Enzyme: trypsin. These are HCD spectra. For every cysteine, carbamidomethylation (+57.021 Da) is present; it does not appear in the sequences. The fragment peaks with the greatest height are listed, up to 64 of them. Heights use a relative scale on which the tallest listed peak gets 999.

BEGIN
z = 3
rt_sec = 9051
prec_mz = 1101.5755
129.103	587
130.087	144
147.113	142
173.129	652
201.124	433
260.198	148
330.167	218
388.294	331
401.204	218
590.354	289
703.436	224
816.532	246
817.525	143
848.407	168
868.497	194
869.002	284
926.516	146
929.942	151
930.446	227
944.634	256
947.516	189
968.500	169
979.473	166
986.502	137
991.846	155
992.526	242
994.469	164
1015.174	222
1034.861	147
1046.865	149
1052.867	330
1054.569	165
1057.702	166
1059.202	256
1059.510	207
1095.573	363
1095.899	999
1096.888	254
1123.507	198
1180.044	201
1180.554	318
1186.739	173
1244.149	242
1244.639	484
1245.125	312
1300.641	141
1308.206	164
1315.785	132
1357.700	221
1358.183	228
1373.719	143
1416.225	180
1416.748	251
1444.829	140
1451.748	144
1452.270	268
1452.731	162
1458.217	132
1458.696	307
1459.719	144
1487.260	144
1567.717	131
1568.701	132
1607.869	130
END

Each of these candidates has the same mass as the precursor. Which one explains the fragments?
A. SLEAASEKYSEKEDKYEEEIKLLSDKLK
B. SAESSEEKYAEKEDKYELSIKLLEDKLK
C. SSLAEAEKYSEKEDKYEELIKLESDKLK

A: SLEAASEKYSEKEDKYEEEIKLLSDKLK. Tally of matched b and y ions: 29 for A, 5 for B and 18 for C.

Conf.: very high
Fragment annotation:
y(1)-H2O+ 129.103
y(1)-NH3+ 130.087
y(1)+ 147.113
a(2)+ 173.129
b(2)+ 201.124
y(2)+ 260.198
b(3)+ 330.167
y(3)+ 388.294
b(4)+ 401.204
y(5)+ 590.354
y(6)+ 703.436
y(7)+ 816.532
b(15)++ 848.407
y(14)++ 868.497
y(14)++ isotope 869.002
b(16)++ 929.942
b(16)++ isotope 930.446
b(9)+ 979.473
y(25)+++ 991.846
b(17)++ 994.469
y(26)+++ 1034.861
y(17)++ 1054.569
y(9)+ 1057.702
prec-H2O+++ 1095.573
prec-NH3+++ 1095.899
b(19)++ 1123.507
b(20)++ 1180.044
b(20)++ isotope 1180.554
y(10)+ 1186.739
y(20)++ 1244.149
b(22)++ 1300.641
y(21)++ 1308.206
y(11)+ 1315.785
y(23)++ 1416.225
y(12)+ 1444.829
y(24)++ 1451.748
b(25)++ 1458.217
y(25)++ 1487.260
b(14)+ 1567.717